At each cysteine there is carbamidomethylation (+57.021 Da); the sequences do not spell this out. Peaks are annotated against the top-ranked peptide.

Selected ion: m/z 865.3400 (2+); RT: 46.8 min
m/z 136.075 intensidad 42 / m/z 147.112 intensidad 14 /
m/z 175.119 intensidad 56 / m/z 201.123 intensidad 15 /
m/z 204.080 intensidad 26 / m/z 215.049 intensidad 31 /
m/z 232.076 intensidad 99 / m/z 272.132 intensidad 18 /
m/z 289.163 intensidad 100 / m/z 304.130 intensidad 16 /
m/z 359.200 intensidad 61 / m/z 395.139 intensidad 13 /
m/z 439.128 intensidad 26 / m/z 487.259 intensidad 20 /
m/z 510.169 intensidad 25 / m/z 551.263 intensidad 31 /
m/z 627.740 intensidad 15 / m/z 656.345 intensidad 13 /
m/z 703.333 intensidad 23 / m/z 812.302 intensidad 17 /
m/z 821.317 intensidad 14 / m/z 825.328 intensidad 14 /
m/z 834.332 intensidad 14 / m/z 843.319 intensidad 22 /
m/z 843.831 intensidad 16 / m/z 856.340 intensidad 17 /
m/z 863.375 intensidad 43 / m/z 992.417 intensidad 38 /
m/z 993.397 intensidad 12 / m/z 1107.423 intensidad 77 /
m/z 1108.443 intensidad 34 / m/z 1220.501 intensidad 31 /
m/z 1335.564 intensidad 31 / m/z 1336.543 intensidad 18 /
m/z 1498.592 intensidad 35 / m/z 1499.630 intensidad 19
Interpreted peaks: {"y1 +R": 175.119, "y3 +PS": 359.200, "y4 +Q": 487.259, "y6 +SE": 703.333, "y7 +C": 863.375, "y8 +E": 992.417, "y9 +D": 1107.423, "y10 +I": 1220.501, "y11 +D": 1335.564, "y12 +Y": 1498.592, "b2 +AC": 232.076, "b3 +Y": 395.139, "b4 +D": 510.169, "y13-NH3++": 821.317, "a2": 204.080, "precursor-H2O++": 856.340, "internal-CYD": 439.128, "imm Y": 136.075}
Candidate sequences:
1. ACYDIDECSEQPSR - secure, 99%
Mods: only the fixed ones; Theoretical neutral mass: 1728.6719 Da; Bonds covered: 10 of 13; Protein match: Nidogen 1 (Nid1, F1LM84); Protein's organism: Rattus norvegicus

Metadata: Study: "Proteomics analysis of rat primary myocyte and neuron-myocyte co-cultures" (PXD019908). The biological material was derived from Rattus norvegicus. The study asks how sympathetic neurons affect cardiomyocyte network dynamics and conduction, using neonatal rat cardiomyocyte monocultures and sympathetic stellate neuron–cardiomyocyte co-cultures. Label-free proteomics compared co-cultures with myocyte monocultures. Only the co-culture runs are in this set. enzyme=trypsin. Acquisition instrument: Q Exactive.